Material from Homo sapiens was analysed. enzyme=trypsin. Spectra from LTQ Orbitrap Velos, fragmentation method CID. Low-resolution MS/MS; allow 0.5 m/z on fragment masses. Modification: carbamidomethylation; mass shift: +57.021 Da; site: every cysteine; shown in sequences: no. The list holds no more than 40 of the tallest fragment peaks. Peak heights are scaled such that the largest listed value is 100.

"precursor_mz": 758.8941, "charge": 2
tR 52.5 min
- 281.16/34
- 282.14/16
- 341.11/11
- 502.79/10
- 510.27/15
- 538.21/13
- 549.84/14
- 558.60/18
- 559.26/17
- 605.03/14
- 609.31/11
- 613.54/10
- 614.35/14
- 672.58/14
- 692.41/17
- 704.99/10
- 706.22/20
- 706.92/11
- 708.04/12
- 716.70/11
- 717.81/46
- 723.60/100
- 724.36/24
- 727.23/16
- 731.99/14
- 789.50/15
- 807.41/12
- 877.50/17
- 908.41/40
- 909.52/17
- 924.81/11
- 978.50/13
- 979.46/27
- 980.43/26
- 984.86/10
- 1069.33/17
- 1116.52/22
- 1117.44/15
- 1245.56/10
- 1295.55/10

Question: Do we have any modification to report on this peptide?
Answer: Yes. Present: a SILAC label on K14.

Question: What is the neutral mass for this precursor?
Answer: Taking the proton mass 1.00728 off the m/z and then multiplying by 2 gives 1515.774 Da.

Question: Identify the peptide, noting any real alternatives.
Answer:
* TAVEHATDEDILAK(+4)	99%

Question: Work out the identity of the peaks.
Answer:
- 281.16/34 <?>
- 282.14/16 <?>
- 341.11/11 <?>
- 502.79/10 <?>
- 510.27/15 <a5>
- 538.21/13 <b5>
- 549.84/14 <y10-H2O²⁺>
- 558.60/18 <?>
- 559.26/17 <y10²⁺>
- 605.03/14 <?>
- 609.31/11 <b6>
- 613.54/10 <?>
- 614.35/14 <?>
- 672.58/14 <?>
- 692.41/17 <y6>
- 704.99/10 <?>
- 706.22/20 <?>
- 706.92/11 <?>
- 708.04/12 <?>
- 716.70/11 <?>
- 717.81/46 <?>
- 723.60/100 <?>
- 724.36/24 <?>
- 727.23/16 <?>
- 731.99/14 <?>
- 789.50/15 <?>
- 807.41/12 <y7>
- 877.50/17 <?>
- 908.41/40 <y8>
- 909.52/17 <y8 iso1>
- 924.81/11 <?>
- 978.50/13 <?>
- 979.46/27 <y9>
- 980.43/26 <?>
- 984.86/10 <?>
- 1069.33/17 <b10>
- 1116.52/22 <y10>
- 1117.44/15 <y10 iso1>
- 1245.56/10 <y11>
- 1295.55/10 <b12>

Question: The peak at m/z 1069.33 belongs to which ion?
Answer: The ion at m/z 1069.33 is b10, corresponding to the first 10 residues (TAVEHATDED), charge 1+.

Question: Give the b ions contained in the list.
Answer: b5, b6, b10 and b12.